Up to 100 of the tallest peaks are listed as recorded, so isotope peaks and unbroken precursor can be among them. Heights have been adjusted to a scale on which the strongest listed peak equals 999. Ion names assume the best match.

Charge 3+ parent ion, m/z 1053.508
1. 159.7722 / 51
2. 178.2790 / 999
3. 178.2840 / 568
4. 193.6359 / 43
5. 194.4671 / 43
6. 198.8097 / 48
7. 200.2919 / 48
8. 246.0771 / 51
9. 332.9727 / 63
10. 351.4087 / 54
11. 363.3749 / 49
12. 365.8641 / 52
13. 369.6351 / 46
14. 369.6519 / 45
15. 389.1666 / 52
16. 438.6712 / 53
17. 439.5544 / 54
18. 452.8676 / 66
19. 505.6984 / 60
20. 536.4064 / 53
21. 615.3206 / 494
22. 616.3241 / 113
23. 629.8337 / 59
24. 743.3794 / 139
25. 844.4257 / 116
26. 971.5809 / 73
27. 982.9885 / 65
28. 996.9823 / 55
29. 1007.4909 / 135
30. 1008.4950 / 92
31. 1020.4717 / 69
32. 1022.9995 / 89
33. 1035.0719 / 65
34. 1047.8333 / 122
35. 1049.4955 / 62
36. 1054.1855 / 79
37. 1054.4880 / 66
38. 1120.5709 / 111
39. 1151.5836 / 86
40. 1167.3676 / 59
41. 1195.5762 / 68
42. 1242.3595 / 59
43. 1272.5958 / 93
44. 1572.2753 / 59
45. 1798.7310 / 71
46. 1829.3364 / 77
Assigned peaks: 615.32 (y5) | 743.38 (y7 +GA) | 844.43 (y8 +T) | 1007.49 (y9 +Y) | 1120.57 (y10 +I) | 1151.58 (b11) | 1272.60 (b24^2) | 1047.83 (precursor-NH3^3) | 616.32 (y5 isotope) | 1008.50 (y9 isotope)
Proposed peptides:
- HMLLAASQEAVSYGANTFM(+15.99)IYTGAPQNTR: low

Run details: The sample material stems from Bacillus subtilis subsp. subtilis str. 168. Experimental condition: strain: 168; material: cells, soluble proteome; treatment: in-cell crosslinking with DSSO; extract: crosslinked peptides enriched by cation exchange and size exclusion chromatography. The protease used was trypsin. Analysis was carried out on Orbitrap Fusion Lumos.